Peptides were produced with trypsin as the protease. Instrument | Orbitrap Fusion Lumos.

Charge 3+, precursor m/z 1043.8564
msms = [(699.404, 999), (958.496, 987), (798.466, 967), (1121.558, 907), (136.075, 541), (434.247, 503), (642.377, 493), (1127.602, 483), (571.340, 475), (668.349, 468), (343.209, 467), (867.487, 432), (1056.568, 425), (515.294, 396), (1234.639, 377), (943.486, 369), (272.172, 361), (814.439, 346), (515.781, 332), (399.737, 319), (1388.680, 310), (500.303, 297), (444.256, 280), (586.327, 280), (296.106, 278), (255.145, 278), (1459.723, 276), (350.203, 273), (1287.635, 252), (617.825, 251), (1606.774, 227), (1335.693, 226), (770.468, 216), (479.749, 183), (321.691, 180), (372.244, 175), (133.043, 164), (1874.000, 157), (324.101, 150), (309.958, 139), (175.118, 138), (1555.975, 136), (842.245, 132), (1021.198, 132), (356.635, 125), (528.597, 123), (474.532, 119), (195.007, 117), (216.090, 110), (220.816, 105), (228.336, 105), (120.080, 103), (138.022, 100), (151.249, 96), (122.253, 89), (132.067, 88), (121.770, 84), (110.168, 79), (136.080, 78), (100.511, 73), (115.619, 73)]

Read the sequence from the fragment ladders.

Precursor m/z 1043.8564, charge 3+, neutral mass 3128.547 Da.

From a start of water plus a proton (19.018), the y ions read from the C-terminal end:
y1 175.118: +156.100 = R
y2 272.172: +97.054 = P
y3 343.209: +71.037 = A
y4 444.256: +101.047 = T
y5 515.294: +71.038 = A
y6 586.327: +71.033 = A
y8 814.439: +228.112 = a gap (could be D + L/I, or E + V, or M + P, in either order)
y9 943.486: +129.047 = E
y10 1056.568: +113.082 = L/I
y11 1127.602: +71.034 = A
y12 1287.635: +160.033 = C(+57.02)
y13 1388.680: +101.045 = T
y14 1459.723: +71.043 = A
y15 1606.774: +147.051 = F
Remainder from the last y ion to MH+: 1522.78 = a stretch of undetermined residues

From the N-terminus, the b series, with one proton (1.007) as its origin:
b2 372.244: +371.237 = possibly A + A, after taking off the terminal +229.16
b3 500.303: +128.059 = Q
b4 571.340: +71.037 = A
b5 642.377: +71.037 = A
b6 699.404: +57.027 = G
b7 798.466: +99.062 = V
b8 958.496: +160.030 = C(+57.02)
b9 1121.558: +163.062 = Y
b10 1234.639: +113.081 = L/I
b11 1335.693: +101.054 = T

Between the cleavages of b 1335.693 and y 1606.774, by the precursor mass: 188.09 = a gap (could be S + T, in either order)

The steps fix [gap 371.237]QAAGVC[Carbamidomethyl]YLT[gap 188.09]FATC[Carbamidomethyl]ALE[gap 228.112]AATAPR, where a mass stands for residues that they leave open. Leu and Ile weigh the same, so both are written L.

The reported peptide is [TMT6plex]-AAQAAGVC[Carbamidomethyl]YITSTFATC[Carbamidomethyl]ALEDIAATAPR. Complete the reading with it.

371.237 = [TMT6plex]-AA (calculated 371.237)
188.09 = ST (calculated 188.080)
228.112 = DI (calculated 228.111)
The whole peptide comes to 3128.547 Da, against 3128.547 measured.

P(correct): 98%
Peak labels: 699.404: b6 | 958.496: b8 | 798.466: b7 | 1121.558: b9 | 136.075: imm(Y) | 642.377: b5 | 1127.602: y11 | 571.340: b4 | 343.209: y3 | 1056.568: y10 | 515.294: y5 | 1234.639: b10 | 943.486: y9 | 272.172: y2 | 814.439: y8 | 1388.680: y13 | 500.303: b3 | 444.256: y4 | 586.327: y6 | 296.106: int(C[Carbamidomethyl]Y-CO) | 255.145: y2-NH3 | 1459.723: y14 | 1287.635: y12 | 1606.774: y15 | 1335.693: b11 | 770.468: a7 | 372.244: b2 | 133.043: imm(C(cam)) | 324.101: int(C[Carbamidomethyl]Y) | 175.118: y1 | 120.080: imm(F)